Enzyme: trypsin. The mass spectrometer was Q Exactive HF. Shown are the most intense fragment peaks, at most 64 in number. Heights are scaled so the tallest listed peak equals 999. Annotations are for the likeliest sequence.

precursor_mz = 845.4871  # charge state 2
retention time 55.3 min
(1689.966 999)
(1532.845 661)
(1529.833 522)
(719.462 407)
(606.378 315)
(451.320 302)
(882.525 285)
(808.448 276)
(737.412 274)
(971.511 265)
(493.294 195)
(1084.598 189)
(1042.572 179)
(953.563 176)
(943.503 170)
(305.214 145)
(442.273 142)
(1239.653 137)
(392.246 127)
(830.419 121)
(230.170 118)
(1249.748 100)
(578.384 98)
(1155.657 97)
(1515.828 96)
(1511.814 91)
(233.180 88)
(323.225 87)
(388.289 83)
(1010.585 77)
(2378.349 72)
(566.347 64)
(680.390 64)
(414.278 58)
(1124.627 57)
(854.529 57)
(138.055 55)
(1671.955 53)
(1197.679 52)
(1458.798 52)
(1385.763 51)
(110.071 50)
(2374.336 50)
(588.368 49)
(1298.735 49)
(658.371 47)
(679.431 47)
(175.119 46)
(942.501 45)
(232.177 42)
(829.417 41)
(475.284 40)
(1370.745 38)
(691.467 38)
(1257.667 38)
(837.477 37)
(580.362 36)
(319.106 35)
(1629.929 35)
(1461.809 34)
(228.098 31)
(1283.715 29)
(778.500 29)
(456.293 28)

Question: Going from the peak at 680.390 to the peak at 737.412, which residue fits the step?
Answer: gap=57.022; residue=glycine (G); residue mass=57.021

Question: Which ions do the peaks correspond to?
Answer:
451.32  y1 +K(tmtpro)
566.35  y2 +D
680.39  y3 +N
737.41  y4 +G
808.45  y5 +A
971.51  y6 +Y
1084.60  y7 +L
1197.68  y8 +I
1298.74  y9 +T
392.25  b1 +(tmtpro)-S
493.29  b2 +T
606.38  b3 +I
719.46  b4 +L
882.53  b5 +Y
953.56  b6 +A
1010.59  b7 +G
1124.63  b8 +N
1239.65  b9 +D
475.28  b2-H2O
588.37  b3-H2O
578.38  a3
691.47  a4
854.53  a5
1689.97  precursor
305.21  intact tag

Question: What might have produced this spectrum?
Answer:
  (tmtpro)-STILYAGNDK(tmtpro), probability 99%

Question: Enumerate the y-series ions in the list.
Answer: y1, y2, y3, y4, y5, y6, y7, y8 and y9.

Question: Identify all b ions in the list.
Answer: b1, b2, b3, b4, b5, b6, b7, b8 and b9.

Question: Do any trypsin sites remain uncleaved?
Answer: None present.

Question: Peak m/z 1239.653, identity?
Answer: m/z 1239.653 is labelled b9, which refers to the first 9 residues (STILYAGND), charge 1+.